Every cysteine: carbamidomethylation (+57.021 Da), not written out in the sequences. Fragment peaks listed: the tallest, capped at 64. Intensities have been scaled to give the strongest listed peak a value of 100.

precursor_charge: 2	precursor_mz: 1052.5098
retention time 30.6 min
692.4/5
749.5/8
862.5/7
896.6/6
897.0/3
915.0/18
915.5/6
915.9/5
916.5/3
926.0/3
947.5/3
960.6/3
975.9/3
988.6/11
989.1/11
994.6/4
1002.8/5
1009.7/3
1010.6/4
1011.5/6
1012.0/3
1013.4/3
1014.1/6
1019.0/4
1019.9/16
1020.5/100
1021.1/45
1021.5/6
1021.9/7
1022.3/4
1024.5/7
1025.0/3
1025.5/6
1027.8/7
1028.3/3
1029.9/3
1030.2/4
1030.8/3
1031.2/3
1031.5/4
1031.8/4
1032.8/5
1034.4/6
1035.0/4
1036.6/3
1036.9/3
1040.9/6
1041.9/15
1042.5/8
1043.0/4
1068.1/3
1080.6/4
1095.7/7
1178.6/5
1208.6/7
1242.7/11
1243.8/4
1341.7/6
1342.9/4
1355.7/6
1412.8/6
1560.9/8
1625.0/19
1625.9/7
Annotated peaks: y7 = 749.5, y8 = 896.6, y10 = 1024.5, y11 = 1095.7, y12 = 1242.7, y13 = 1341.7, y14 = 1412.8, y16 = 1625.0, b6 = 692.4, b8 = 862.5, b9 = 1009.7, b10 = 1080.6, b12 = 1208.6, b13 = 1355.7, y12 isotope = 1243.8, y16 isotope = 1625.9
Peptide candidates:
  YSTKPDAVFAGAM(+15.99)PTM(+15.99)ASVK (confidence 0.90)
Mods: oxidation on M13 and oxidation on M16
Calculated monoisotopic mass: 2103.0017 Da
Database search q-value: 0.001
From protein: Protein C-mannosyl-transferase DPY19L1 (DPY19L1, Q2PZI1)
Position in protein: 544-563
Organism: Homo sapiens
Precursor neutral mass: 2103.005 Da
Residues the ladder does not order: Y1-K4, P5-D6, G11-A12, P14-K20

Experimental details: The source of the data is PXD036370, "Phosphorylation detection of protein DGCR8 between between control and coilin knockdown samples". Sample: Homo sapiens. Conditions of this sample: material: DGCR8 protein gel band; genotype: control; extract: in-gel tryptic digest. The sample was digested using trypsin. Instrument: Orbitrap Fusion (fragmentation by CID). Fragments were measured at unit resolution, so match them within 0.5 m/z.